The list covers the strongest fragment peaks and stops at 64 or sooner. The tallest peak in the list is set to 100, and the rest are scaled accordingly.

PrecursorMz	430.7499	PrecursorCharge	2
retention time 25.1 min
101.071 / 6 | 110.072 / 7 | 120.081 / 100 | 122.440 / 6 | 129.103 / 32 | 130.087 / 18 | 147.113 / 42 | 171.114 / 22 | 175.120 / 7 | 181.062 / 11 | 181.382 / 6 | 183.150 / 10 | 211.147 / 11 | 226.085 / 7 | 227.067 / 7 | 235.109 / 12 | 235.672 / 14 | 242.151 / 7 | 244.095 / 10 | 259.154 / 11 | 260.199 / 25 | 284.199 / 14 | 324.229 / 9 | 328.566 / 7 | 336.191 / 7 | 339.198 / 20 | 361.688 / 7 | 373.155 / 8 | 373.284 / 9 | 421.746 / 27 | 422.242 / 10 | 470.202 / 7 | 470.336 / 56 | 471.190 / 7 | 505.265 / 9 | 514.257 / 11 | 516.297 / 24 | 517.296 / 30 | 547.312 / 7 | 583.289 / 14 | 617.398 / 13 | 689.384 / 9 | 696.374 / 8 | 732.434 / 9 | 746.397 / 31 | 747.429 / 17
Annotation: {"147.113": "y1 +K", "260.199": "y2 +L", "373.284": "y3 +L", "470.336": "y4 +P", "235.672": "y4^2+", "732.434": "y6 +DF", "244.095": "b2 +QD", "129.103": "y1-H2O", "130.087": "y1-NH3", "226.085": "b2-H2O", "227.067": "b2-NH3", "373.155": "b3-H2O", "470.202": "b4-H2O", "471.190": "b4-NH3", "583.289": "b5-H2O", "696.374": "b6-H2O", "101.071": "a1", "421.746": "precursor-H2O^2+", "422.242": "precursor-NH3^2+", "183.150": "internal PL-CO", "211.147": "internal PL", "324.229": "internal PLL", "120.081": "Imm-F"}
Proposed peptide: QDFPLLK
How sure: high, 99%
Explained intensity: 60%; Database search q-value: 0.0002; From protein: Heavy-metal chelation domain protein (DEACI_0595, A0A8S0W6L2); Position in protein: 47-53; Taxon: Acididesulfobacillus acetoxydans; Order not shown by the fragments: none

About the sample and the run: Sampled organism(s): Acididesulfobacillus acetoxydans. Sample conditions: strain: DSM 29876; material: cells; medium: anoxic basal medium with glycerol and yeast extract; time: mid-exponential phase; treatment: nitrate as electron acceptor (20 mM nitrate). Digestion of the proteins employed trypsin. The instrument in this experiment was Orbitrap Exploris 480; ions were fragmented by HCD.